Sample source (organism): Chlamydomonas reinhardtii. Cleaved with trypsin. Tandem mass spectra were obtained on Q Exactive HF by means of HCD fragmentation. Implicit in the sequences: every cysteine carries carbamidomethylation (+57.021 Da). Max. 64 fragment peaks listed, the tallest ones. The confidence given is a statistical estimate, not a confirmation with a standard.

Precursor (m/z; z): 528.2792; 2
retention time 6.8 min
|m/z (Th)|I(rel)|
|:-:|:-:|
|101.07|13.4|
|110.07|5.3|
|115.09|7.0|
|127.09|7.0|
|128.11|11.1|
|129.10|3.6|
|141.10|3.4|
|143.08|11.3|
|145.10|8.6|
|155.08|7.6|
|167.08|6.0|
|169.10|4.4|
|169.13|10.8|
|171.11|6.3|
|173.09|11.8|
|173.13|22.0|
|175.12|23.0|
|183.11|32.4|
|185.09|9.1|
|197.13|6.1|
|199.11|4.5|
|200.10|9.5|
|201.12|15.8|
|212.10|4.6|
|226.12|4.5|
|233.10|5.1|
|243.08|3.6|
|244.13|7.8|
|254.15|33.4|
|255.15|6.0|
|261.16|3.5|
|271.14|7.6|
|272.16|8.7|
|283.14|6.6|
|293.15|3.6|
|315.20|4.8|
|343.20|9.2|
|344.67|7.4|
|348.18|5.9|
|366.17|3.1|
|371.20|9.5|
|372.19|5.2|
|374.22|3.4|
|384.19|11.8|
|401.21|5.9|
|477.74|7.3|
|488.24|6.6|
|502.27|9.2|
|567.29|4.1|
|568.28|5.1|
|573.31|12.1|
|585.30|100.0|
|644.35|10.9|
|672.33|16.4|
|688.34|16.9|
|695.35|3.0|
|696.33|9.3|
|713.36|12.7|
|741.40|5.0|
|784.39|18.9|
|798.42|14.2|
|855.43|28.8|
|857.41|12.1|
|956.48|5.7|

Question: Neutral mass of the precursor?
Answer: It comes to 1054.544 Da, via (m/z − 1.00728) × 2.

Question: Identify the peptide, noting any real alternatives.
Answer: VTAAQPSPER (99%)

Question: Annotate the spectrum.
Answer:
imm Q 101.07
int AA-CO 115.09
int AA 143.08
int TA-CO 145.10
int TA-H2O 155.08
int PS-H2O 167.08
int TA 173.09
a_2 173.13
y_1 175.12
b_2-H2O 183.11
int PS 185.09
int AQ 200.10
b_2 201.12
int QP 226.12
int TAA 244.13
b_3-H2O 254.15
int AAQ 271.14
b_3 272.16
y_5 2+ 293.15
a_4 315.20
b_4 343.20
y_6-H2O 2+ 348.18
int TAAQ 372.19
y_3-NH3 384.19
y_3 401.21
y_4 488.24
y_5-H2O 567.29
y_5-NH3 568.28
y_5 585.30
y_6-H2O 695.35
y_6-NH3 696.33
y_6 713.36
y_7 784.39
y_8 855.43
y_9 956.48

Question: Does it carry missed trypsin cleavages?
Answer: The peptide contains none.

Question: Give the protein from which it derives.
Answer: EF-hand domain-containing protein (CHLRE_12g509350v5, A0A2K3D2Q7), residues 248 to 257.